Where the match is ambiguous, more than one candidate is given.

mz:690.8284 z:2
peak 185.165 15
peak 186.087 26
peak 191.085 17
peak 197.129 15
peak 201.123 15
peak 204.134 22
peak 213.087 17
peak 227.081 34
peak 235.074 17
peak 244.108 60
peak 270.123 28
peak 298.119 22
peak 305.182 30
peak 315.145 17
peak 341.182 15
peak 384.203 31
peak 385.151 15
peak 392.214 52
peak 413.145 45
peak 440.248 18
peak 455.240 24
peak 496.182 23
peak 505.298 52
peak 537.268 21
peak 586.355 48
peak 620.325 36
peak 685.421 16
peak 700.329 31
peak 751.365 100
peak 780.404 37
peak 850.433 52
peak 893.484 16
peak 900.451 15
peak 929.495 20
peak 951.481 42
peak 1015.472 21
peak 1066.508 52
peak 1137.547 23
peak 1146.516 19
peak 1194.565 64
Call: WGADTVMDLSTGK
Reliability: 0.99
Chemical formula: C59H93N15O21S | Calculated mass: 1379.6391 Da | Error: +2.3 ppm | Share of listed intensity explained: 50% | From protein: Phosphomethylpyrimidine synthase (thiC, Q8KCH9) | Organism: Chlorobaculum tepidum | Observed mass: 1379.642 Da | Residues the ladder does not order: G12-K13
Marked peaks: y2 +GK at 204.134, y3 +T at 305.182, y4 +S at 392.214, y5 +L at 505.298, y6 +D at 620.325, y7 +M at 751.365, y8 +V at 850.433, y9 +T at 951.481, y10 +D at 1066.508, y11 +A at 1137.547, y12 +G at 1194.565, b2 +WG at 244.108, b3 +A at 315.145, internal TV at 201.123

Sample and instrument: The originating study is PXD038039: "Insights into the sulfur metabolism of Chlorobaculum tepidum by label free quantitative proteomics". Species sampled: Chlorobaculum tepidum TLS. Conditions of this sample: material: whole cell lysate; time: 40 hours post incubation. Enzymatic digestion was performed using trypsin. Spectra were acquired by HCD fragmentation.